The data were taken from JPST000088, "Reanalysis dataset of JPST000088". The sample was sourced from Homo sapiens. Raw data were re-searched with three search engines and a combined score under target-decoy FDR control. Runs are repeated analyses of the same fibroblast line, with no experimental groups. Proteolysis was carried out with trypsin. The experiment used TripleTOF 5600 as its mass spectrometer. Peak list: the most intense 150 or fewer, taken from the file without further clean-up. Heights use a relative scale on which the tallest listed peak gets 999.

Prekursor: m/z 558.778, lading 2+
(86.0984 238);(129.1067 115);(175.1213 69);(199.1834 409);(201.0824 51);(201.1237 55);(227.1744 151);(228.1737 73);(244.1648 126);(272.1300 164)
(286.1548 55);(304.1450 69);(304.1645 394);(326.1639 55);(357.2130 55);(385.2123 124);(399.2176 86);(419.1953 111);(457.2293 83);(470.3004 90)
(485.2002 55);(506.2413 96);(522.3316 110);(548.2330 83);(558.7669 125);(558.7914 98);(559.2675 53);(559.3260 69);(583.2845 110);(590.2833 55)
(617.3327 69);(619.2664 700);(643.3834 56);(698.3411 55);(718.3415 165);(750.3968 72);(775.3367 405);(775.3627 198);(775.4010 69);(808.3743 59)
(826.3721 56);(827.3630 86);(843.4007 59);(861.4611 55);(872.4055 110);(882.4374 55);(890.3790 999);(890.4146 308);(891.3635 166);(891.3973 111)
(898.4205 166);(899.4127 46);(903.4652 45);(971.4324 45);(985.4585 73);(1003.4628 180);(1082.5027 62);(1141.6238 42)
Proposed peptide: LLDGVAEDER
Match confidence: near certain
Could also be: none in contention
Matched intensity: 51%; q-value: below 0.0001; Source protein: Polycystin-2 (PKD2, Q13563); Location: 884-893; Measured neutral mass: 1115.541 Da
Interpreted peaks: imm L/I 86.10; y1 175.12; a2 199.18; b2 227.17; y2-H2O 286.15; y2 304.16; int LDGV 385.21; b4 399.22; y3 419.20; y4 548.23; y5 619.27; y6 718.34; y7 775.36; y8 890.38; y9-H2O 985.46; y9 1003.46